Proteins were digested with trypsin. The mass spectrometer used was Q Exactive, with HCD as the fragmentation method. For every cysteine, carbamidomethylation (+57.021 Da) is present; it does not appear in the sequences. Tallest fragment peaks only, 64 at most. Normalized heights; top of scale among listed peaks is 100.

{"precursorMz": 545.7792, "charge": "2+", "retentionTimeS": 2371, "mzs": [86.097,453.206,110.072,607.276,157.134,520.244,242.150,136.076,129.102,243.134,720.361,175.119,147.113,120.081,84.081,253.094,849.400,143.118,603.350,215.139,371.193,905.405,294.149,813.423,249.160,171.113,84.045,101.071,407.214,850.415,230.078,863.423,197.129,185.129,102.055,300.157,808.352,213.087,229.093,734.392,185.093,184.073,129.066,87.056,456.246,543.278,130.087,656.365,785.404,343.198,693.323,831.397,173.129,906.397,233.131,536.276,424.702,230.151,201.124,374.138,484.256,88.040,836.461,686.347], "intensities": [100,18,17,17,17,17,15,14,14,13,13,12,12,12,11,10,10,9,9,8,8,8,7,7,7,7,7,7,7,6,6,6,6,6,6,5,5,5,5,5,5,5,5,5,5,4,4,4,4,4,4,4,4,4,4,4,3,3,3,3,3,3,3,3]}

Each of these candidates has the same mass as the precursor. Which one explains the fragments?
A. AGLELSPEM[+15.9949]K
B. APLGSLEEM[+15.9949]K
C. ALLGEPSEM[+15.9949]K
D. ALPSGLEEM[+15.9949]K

Option A.

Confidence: 99%
Fragment annotation: 84.045 immonium E-H2O, 84.081 immonium K-NH3, 86.097 immonium L/I, 101.071 a2, 102.055 immonium E, 129.066 b2, 129.102 y1-H2O, 130.087 y1-NH3, 147.113 y1, 230.151 y2-CH4SO, 242.150 b3, 294.149 y2, 300.157 int GLE, 343.198 a4, 371.193 b4, 374.138 int PEM[+15.9949], 456.246 y4-CH4SO, 520.244 y4, 543.278 y5-CH4SO, 607.276 y5, 656.365 y6-CH4SO, 720.361 y6, 785.404 y7-CH4SO, 831.397 y7-H2O, 849.400 y7